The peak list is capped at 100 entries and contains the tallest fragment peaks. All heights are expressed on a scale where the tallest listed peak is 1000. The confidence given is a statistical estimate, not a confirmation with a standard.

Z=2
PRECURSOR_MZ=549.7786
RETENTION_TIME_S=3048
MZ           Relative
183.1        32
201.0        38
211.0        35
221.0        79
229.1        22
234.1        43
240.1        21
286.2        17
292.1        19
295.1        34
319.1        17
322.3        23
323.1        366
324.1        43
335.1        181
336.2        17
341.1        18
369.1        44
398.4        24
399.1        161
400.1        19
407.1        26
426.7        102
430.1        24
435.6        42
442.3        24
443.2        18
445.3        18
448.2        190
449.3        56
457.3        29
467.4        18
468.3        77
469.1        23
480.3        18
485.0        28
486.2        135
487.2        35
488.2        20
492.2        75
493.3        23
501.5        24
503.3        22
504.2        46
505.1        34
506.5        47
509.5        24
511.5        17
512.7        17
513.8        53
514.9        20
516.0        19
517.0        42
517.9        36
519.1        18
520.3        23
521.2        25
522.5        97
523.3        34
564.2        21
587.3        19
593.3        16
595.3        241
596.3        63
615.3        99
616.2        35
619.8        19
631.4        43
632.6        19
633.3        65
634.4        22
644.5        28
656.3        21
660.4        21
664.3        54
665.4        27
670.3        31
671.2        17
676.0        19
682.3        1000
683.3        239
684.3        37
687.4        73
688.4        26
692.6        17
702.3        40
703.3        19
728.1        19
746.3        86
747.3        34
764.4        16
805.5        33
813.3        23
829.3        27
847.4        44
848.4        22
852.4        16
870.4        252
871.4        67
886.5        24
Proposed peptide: EVGMSFLTSK
Probability: 0.99
Molecular formula: C48H79N11O16S; Theoretical neutral mass: 1097.5427 Da; Mass error: -0.0 ppm; Matched intensity: 57%; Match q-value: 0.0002; Observed mass: 1097.543 Da
Assigned peaks:
a2	201.0
b2-H2O	211.0
b2	229.1
y2	234.1
y3	335.1
b4-H2O	399.1
b4-H2O isotope	400.1
y8-H2O++	426.7
y4	448.2
y4 isotope	449.3
b5-H2O	486.2
b5-H2O isotope	487.2
b5	504.2
y5	595.3
y5 isotope	596.3
b6-H2O	633.3
b6-H2O isotope	634.4
y6-H2O	664.3
y6-H2O isotope	665.4
y6	682.3
y6 isotope	683.3
b7-H2O	746.3
b7-H2O isotope	747.3
y7	813.3
b8-H2O	847.4
b8-H2O isotope	848.4
y8	870.4
y8 isotope	871.4

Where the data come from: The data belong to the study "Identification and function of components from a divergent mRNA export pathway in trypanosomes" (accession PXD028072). The specimen is from Trypanosoma cruzi Dm28c. Sample conditions: strain: Dm28c; genotype: wild type. Digested with trypsin. The experiment used LTQ Orbitrap XL ETD as its mass spectrometer. Low-resolution MS/MS; allow 0.5 m/z on fragment masses.